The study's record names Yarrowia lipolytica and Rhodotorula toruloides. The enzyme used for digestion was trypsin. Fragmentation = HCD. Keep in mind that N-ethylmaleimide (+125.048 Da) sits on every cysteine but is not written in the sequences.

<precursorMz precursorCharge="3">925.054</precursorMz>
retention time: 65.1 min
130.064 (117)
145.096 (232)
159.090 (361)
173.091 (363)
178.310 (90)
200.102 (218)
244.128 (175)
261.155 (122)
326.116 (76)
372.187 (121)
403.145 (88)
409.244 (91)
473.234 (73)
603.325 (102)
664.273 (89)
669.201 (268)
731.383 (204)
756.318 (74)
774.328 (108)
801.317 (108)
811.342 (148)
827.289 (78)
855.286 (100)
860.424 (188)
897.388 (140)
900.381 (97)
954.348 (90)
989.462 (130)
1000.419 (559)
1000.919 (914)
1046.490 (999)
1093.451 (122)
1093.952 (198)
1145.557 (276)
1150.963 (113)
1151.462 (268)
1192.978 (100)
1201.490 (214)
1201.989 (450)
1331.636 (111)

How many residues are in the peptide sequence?
The peptide has 24 residues.

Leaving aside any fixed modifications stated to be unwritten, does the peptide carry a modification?
None.

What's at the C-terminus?
K (lysine).

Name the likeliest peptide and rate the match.
TAAQTDGEPCCDWVGEEGAGHYVK - 99%

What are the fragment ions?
{"y3 +YVK": 409.244, "y5 +GH": 603.325, "y7 +GA": 731.383, "y8 +E": 860.424, "y9 +E": 989.462, "y10 +G": 1046.490, "y11 +V": 1145.557, "y12 +W": 1331.636, "y16++": 1000.419, "y18++ +GE": 1093.451, "y19++ +D": 1150.963, "y20++ +T": 1201.490, "b2 +TA": 173.091, "b3 +A": 244.128, "b4 +Q": 372.187, "b5 +T": 473.234, "b8 +DGE": 774.328, "y20-NH3++": 1192.978, "b8-H2O": 756.318, "a2": 145.096, "AQ internal": 200.102, "PC internal": 326.116, "TDGE internal": 403.145, "PCCD internal": 669.201, "PCCDWV internal": 954.348, "W immonium": 159.090, "y16++ M+1": 1000.919, "y18++ M+1": 1093.952, "y19++ M+1": 1151.462, "y20++ M+1": 1201.989}

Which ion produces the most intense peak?
m/z 1046.490, ion y10, the last 10 residues (GEEGAGHYVK), charge 1+.

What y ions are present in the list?
y3, y5, y7, y8, y9, y10, y11, y12, y16, y18, y19 and y20.

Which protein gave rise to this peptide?
6-phosphogluconate dehydrogenase, decarboxylating (AAT19DRAFT_15167, A0A2T0A6H7, Rhodotorula toruloides), residues 162 to 185; it is shared, with other genes numbering 3.